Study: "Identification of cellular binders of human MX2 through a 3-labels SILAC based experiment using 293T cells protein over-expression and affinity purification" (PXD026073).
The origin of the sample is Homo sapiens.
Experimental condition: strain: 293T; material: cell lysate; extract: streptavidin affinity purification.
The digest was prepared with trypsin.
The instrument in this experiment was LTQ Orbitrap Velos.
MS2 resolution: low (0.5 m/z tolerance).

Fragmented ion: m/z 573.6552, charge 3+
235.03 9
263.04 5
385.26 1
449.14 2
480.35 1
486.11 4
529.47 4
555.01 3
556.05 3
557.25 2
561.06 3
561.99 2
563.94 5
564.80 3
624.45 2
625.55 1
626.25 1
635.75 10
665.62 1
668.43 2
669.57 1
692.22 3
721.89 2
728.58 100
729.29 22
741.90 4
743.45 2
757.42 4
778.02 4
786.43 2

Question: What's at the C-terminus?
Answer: Lysine, K.

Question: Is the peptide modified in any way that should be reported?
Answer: Yes. On the peptide: a heavy SILAC label on R10 and a SILAC label on K13.

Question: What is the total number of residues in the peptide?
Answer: 13 residues in total.

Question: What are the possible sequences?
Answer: YVWLVYEQDR(+6)PLK(+4) - firm

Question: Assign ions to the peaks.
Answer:
a2: 235.03
b2: 263.04
y10 2+: 635.75
b11 2+: 728.58
y11 2+: 729.29

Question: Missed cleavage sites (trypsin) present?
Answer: There are none.

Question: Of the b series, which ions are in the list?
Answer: b2 and b11.

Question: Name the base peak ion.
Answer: For m/z 728.58, the assignment is b11 2+: the first 11 residues (YVWLVYEQDRP), charge 2+.